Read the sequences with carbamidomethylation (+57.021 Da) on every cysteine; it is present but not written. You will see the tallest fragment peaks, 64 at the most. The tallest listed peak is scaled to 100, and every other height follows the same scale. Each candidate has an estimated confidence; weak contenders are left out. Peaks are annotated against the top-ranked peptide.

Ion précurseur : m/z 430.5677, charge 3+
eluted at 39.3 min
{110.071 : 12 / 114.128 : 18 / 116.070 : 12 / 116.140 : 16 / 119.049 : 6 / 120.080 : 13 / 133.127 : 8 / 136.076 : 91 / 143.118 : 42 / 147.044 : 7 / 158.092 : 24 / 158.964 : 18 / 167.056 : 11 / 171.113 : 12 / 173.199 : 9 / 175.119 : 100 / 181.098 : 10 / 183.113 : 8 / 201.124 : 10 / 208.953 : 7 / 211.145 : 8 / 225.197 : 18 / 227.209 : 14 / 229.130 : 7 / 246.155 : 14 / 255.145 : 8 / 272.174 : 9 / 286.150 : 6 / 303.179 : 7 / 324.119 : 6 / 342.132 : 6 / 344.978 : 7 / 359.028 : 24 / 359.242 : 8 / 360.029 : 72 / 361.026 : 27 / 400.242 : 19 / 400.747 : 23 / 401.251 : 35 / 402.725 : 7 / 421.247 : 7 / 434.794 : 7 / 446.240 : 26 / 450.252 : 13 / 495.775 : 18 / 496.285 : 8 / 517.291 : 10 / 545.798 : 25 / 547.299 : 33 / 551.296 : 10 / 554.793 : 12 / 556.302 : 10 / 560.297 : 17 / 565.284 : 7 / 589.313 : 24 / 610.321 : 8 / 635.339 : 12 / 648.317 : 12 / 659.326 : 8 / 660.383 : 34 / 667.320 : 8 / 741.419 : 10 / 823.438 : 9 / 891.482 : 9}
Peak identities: 175.119 [y1 +R], 246.155 [y2 +A], 359.242 [y3 +I], 648.317 [y5 +CE], 402.725 [y6²⁺ +K(me2)], 891.482 [y7 +S], 446.240 [y7²⁺], 495.775 [y8²⁺ +V], 560.297 [y9²⁺ +E], 171.113 [b2 +GL], 158.092 [y1-NH3], 229.130 [y2-NH3], 551.296 [y9-H2O²⁺], 143.118 [a2]
Top candidate: GLEVSK(me2)CEIAR
Est. probability: 90%
Other candidates: none
Mods: dimethylation on K6 | Elemental formula: C54H96N16O18S | Theoretical neutral mass: 1288.6809 Da | Cleavages seen: 8 of 10 | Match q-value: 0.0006 | Protein match: Coronin-1B (Coro1b, Q9WUM3) | Neutral mass: 1288.681 Da | Order not shown by the fragments: G1-L2, C7-E8

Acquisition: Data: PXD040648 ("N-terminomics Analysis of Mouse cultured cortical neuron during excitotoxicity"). The material is from Mus musculus. The sample: strain: C57BL/6; material: primary cortical neurons (embryonic, 7 days in vitro); medium: neurobasal medium with B27; extract: N-terminal peptide enrichment (TAILS); fraction: fraction 2. Proteolysis: trypsin. Note that the data were acquired on LTQ Orbitrap with HCD fragmentation.